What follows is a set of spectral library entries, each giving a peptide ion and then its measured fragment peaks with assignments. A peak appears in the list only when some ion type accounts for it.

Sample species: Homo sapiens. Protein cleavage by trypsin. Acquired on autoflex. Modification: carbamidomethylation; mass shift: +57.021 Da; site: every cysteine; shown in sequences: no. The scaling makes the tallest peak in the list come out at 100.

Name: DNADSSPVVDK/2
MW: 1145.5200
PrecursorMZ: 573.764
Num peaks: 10
202.081 14 a2
262.138 51 y2
361.210 27 y3
557.326 76 y5
565.250 20 parent-NH3²⁺
644.356 48 y6
731.389 97 y7
768.311 14 b8-H2O
846.419 100 y8
917.452 97 y9
Assignment confidence: 99%

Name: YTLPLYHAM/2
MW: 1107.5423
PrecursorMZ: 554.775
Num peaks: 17
237.122 9 a2
247.107 16 b2-H2O
265.116 4 b2
273.132 5 internal YH-CO
301.128 5 internal YH
358.152 30 y3
366.177 15 y6²⁺
378.197 3 b3
414.209 5 internal LYH
511.265 22 internal PLYH
521.217 29 y4
570.328 6 b5-H2O
582.299 28 internal PLYHA
634.297 10 y5
731.351 100 y6
844.440 29 y7
945.481 7 y8
Assignment confidence: 99%

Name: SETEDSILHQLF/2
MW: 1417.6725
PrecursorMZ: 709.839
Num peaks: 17
217.080 28 b2
429.151 26 b4-H2O
447.169 30 b4
492.287 40 internal ILHQ
544.187 22 b5-H2O
544.282 58 y4
561.754 31 b10-H2O²⁺
593.296 44 y10-NH3²⁺
618.295 28 b11-H2O²⁺
649.234 31 b6
700.839 23 parent-H2O²⁺
744.297 50 b7-H2O
770.456 28 y6
857.485 42 y7
972.505 100 y8
1101.545 29 y9
1202.597 50 y10
Assignment confidence: 99%

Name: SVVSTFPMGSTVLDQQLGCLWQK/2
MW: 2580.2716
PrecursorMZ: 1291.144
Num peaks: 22
286.175 10 b3
373.203 15 b4
456.248 20 b5-H2O
461.246 14 y3
474.250 14 b5
603.312 100 b6-H2O
621.322 67 b6
718.380 13 b7
734.359 10 y5
791.382 92 y6
849.424 21 b8
980.983 53 y17²⁺
1054.512 22 y18²⁺
1105.026 10 y19²⁺
1148.562 34 y20²⁺
1160.586 19 y9
1198.108 14 y21²⁺
1275.616 24 y10
1282.637 23 parent-NH3²⁺
1306.658 11 b13
1388.712 16 y11
1487.762 11 y12
Assignment confidence: 99%

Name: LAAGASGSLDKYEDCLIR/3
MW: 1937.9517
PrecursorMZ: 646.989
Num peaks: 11
676.346 7 y5
706.355 6 y11²⁺
734.854 28 y12²⁺
778.374 28 y13²⁺
813.893 8 y14²⁺
842.401 73 y15²⁺
877.920 80 y16²⁺
878.423 100 y16²⁺ 13C
913.440 38 y17²⁺
968.450 7 y7
1193.558 6 y9-H2O
Assignment confidence: 99%